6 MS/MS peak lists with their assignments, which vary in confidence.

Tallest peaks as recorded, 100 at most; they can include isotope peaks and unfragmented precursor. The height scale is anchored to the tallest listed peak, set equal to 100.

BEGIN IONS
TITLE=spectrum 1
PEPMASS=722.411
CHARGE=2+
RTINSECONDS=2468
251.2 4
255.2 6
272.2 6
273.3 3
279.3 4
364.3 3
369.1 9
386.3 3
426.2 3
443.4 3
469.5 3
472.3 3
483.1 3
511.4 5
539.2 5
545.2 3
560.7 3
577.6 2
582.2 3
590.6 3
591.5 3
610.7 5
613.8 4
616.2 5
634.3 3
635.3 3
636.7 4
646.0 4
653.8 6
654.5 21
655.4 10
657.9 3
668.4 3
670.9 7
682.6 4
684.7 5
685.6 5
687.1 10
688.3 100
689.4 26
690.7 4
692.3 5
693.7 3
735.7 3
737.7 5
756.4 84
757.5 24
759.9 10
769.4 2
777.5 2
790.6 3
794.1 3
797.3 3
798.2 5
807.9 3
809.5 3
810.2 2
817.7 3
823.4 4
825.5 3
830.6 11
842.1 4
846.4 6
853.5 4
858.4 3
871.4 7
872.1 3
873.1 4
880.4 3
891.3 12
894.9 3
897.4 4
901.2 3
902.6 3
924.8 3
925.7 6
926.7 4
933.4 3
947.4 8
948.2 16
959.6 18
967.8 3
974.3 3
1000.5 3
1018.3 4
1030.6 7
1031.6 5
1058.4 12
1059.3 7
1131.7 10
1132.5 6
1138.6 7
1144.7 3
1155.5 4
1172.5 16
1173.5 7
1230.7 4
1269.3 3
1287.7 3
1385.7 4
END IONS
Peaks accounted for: 272.2 -> y2 +PR, 386.3 -> y3 +N, 756.4 -> y7, 871.4 -> y8 +D, 1131.7 -> y10 +LF, 1230.7 -> y11 +V, 426.2 -> b3 +(+57.02)-RVL, 688.3 -> b5 +FD, 846.4 -> b7 +TG, 959.6 -> b8 +L, 1058.4 -> b9 +V, 1172.5 -> b10 +N, 369.1 -> y3-NH3, 853.5 -> y8-H2O, 1000.5 -> y9-H2O, 1155.5 -> b10-NH3, 545.2 -> a4, 689.4 -> b5 isotope, 757.5 -> y7 isotope, 1059.3 -> b9 isotope, 1173.5 -> b10 isotope
ID: (+57.02)-RVLFDTGLVNPR
Assignment confidence: 0.85
Other possibilities: something else [0.15]
Modifications: carbamidomethylation on the N-terminus
Calculated mass: 1442.7994 Da
Precursor neutral mass: 1442.807 Da

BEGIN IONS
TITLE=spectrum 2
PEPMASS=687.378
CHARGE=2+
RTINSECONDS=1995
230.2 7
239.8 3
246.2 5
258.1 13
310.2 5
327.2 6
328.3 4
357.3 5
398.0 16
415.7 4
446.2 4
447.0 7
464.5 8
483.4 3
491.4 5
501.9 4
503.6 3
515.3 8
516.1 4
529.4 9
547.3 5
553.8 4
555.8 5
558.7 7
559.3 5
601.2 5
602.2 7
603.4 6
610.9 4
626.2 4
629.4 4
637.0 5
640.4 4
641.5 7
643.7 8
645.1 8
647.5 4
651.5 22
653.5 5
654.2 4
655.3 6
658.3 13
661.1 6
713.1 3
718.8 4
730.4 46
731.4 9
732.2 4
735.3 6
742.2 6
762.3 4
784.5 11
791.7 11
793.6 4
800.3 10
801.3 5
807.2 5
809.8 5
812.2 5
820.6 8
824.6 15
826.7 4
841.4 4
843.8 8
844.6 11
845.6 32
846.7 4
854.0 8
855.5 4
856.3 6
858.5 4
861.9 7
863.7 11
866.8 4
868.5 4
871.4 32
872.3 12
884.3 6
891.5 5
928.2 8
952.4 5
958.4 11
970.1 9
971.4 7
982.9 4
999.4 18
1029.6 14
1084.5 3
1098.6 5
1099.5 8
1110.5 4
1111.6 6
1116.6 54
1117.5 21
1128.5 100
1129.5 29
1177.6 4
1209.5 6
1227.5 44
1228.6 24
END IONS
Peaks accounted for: 246.2 -> y2 +VK, 446.2 -> y4 +AE, 730.4 -> y7 +RAG, 845.6 -> y8 +D, 958.4 -> y9 +I, 1029.6 -> y10 +A, 1116.6 -> y11 +S, 258.1 -> b2 +(+57.02)-SL, 529.4 -> b5 +SAI, 800.3 -> b7 +DR, 871.4 -> b8 +A, 928.2 -> b9 +G, 999.4 -> b10 +A, 1128.5 -> b11 +E, 1227.5 -> b12 +V, 1098.6 -> y11-H2O, 1099.5 -> y11-NH3, 327.2 -> b3-H2O, 398.0 -> b4-H2O, 1110.5 -> b11-H2O, 1111.6 -> b11-NH3, 1209.5 -> b12-H2O, 230.2 -> a2, 731.4 -> y7 isotope, 801.3 -> b7 isotope, 846.7 -> y8 isotope, 872.3 -> b8 isotope, 1117.5 -> y11 isotope, 1129.5 -> b11 isotope, 1228.6 -> b12 isotope
ID: (+57.02)-SLSAIDRAGAEVK
Assignment confidence: 0.45
Other possibilities: something else [0.55]
Precursor neutral mass: 1372.741 Da

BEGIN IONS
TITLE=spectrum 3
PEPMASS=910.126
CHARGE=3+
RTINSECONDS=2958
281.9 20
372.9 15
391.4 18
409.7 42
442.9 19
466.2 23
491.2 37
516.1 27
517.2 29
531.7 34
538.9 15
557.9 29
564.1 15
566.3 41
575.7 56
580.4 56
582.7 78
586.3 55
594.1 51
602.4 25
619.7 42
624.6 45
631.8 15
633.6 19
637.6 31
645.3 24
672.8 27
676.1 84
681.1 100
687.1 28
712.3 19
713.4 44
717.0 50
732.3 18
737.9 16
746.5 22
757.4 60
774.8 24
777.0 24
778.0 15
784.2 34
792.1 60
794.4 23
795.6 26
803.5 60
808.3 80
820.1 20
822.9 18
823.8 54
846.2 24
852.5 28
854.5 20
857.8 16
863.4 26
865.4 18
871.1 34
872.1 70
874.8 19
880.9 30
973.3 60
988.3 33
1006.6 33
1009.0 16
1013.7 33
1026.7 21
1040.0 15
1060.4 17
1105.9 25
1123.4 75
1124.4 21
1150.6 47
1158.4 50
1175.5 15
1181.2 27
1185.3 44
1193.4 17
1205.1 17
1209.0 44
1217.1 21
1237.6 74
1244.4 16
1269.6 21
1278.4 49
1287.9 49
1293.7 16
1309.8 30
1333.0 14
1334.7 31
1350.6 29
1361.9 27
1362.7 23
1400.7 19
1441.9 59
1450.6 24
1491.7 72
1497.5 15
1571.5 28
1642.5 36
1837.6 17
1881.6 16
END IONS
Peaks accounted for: nothing assigned
ID: no reliable match
Precursor neutral mass: 2727.356 Da

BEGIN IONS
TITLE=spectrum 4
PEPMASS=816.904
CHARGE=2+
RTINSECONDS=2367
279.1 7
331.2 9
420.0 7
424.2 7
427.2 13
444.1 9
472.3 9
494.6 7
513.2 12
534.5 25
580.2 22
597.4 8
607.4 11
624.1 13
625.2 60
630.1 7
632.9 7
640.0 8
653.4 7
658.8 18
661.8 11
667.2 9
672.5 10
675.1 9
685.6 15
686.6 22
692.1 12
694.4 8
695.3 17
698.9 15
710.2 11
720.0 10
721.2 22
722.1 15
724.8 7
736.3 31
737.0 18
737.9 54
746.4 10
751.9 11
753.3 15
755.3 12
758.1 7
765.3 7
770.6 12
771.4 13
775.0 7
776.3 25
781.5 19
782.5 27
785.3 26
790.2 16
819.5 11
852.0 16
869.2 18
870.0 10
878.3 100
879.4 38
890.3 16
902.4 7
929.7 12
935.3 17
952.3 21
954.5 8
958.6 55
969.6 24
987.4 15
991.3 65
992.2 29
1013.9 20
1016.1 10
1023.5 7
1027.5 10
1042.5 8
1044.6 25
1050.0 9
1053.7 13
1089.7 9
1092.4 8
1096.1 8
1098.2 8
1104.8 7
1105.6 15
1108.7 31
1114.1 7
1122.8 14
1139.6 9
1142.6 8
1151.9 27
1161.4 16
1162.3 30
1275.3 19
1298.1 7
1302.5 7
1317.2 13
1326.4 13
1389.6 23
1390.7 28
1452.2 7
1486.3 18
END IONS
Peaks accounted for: 331.2 -> y3 +AIK, 736.3 -> y6 +M(+15.99)EE, 878.3 -> y8 +AA, 991.3 -> y9 +L, 1161.4 -> y11 +GL, 1389.6 -> y14 +GGN, 695.3 -> y14++, 472.3 -> b5, 755.3 -> b8 +GLL, 1044.6 -> b11 +AAM(+15.99), 1302.5 -> b13 +EE, 625.2 -> b7-NH3, 444.1 -> a5, 879.4 -> y8 isotope, 992.2 -> y9 isotope
ID: (+57.02)-GEGGNGLLAAM(+15.99)EEAIK
Assignment confidence: 0.65
Other possibilities: GE(+57.02)GGNGLLAAM(+15.99)EEAIK [0.05]; something else [0.30]
Precursor neutral mass: 1631.793 Da

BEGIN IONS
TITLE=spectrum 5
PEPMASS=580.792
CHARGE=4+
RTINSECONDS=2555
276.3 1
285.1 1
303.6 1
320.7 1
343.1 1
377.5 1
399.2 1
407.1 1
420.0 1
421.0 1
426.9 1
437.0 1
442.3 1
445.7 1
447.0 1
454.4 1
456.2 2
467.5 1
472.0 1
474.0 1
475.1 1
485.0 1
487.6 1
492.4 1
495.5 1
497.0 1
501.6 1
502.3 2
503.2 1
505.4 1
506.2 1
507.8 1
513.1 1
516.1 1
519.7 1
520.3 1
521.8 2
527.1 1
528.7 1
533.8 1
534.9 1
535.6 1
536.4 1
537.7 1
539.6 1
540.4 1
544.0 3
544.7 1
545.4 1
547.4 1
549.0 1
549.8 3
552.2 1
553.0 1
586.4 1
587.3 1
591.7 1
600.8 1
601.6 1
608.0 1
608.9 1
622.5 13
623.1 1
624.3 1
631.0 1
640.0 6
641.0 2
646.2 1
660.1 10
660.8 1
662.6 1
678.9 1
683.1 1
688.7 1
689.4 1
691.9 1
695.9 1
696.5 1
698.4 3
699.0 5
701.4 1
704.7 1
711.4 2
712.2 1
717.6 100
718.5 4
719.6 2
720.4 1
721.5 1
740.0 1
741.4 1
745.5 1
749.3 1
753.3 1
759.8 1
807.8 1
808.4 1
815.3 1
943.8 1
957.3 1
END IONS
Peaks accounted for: 640.0 -> y9++, 622.5 -> y14+++, 660.1 -> y15+++ +I, 698.4 -> y16+++ +D, 717.6 -> y17+++ +G, 456.2 -> b5, 521.8 -> b10++
ID: GLGDIMNNKVFYQH(+57.02)PNLM(+15.99)R
Assignment confidence: 0.35
Other possibilities: (+57.02)-GLGDIMNNKVFYQHPNLM(+15.99)R [0.20]; something else [0.45]
Precursor neutral mass: 2319.139 Da

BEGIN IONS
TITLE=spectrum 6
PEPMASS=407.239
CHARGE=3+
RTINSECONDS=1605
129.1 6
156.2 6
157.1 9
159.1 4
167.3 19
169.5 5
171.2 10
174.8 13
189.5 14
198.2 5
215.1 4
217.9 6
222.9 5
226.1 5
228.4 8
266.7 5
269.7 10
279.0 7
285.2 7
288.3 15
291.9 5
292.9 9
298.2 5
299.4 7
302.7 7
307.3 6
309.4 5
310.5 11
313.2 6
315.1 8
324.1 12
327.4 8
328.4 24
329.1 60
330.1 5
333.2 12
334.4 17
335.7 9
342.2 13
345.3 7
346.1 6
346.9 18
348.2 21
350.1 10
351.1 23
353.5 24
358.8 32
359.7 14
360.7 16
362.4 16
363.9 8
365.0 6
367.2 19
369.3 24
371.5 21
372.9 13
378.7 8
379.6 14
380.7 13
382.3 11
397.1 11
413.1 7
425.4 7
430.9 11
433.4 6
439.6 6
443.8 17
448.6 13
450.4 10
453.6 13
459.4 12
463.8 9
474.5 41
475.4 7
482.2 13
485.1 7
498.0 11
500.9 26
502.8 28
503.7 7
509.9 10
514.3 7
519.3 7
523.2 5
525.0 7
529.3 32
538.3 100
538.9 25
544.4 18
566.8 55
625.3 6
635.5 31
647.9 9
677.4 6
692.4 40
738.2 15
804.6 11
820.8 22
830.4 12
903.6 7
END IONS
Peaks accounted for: 369.3 -> y2 +H(+57.02)R, 482.2 -> y3 +I, 692.4 -> y5 +PL, 346.9 -> y5++, 459.4 -> y7++ +PK, 502.8 -> y8++ +S, 538.3 -> y9++ +A, 566.8 -> y10++ +G, 625.3 -> b7, 313.2 -> b7++, 157.1 -> y1-H2O, 198.2 -> b3-H2O, 285.2 -> b4-H2O
ID: SGASPKPLIH(+57.02)R
Assignment confidence: 0.75
Other possibilities: something else [0.25]
Precursor neutral mass: 1218.695 Da

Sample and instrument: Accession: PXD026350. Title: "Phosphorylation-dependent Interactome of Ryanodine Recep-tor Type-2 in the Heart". In terms of species, the sample is from Mus musculus. The study maps proteins that bind the cardiac ryanodine receptor RyR2 in mouse ventricles and asks how phosphorylation at serine 2814 changes these interactions. Wild-type ventricular lysates were pulled down with anti-RyR2 antibody, IgG isotype control or beads only. Parallel anti-RyR2 pull-downs were done from wild-type, S2814A (non-phosphorylatable) and S2814D (phosphomimetic) knock-in mice. Sample details: material: heart ventricle lysate. The proteins were cleaved with trypsin. Instrument used: LTQ Orbitrap Discovery. Fragmentation used: CID. Fragment m/z values are accurate only to about 0.5.